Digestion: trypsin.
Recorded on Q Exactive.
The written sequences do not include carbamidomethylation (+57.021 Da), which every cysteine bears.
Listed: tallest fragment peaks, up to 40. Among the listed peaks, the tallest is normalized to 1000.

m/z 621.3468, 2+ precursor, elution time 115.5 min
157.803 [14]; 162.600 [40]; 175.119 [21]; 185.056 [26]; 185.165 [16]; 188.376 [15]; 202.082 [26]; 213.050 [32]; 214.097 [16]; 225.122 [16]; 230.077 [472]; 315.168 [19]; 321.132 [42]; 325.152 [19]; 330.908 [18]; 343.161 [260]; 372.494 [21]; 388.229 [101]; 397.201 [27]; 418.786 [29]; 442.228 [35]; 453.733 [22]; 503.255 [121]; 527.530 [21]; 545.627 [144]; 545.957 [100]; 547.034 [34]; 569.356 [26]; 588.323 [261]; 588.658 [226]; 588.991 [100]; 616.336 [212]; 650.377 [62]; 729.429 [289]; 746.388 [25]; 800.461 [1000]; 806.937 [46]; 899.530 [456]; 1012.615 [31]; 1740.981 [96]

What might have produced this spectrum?
DNLVAILDVNR, 99%

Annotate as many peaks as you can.
175.119 y1
388.229 y3
503.255 y4
616.336 y5
729.429 y6
800.461 y7
899.530 y8
1012.615 y9
230.077 b2
343.161 b3
442.228 b4
213.050 b2-NH3
325.152 b3-H2O
202.082 a2
315.168 a3

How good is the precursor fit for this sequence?
Using the theoretical m/z of 621.3461, one obtains an error of +1.2 ppm.

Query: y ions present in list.
y1, y3, y4, y5, y6, y7, y8 and y9.

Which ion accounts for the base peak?
What appears at m/z 800.461 is y7, namely the last 7 residues (AILDVNR), charge 1+.

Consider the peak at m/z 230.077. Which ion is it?
The ion at m/z 230.077 is b2, corresponding to the first 2 residues (DN), charge 1+.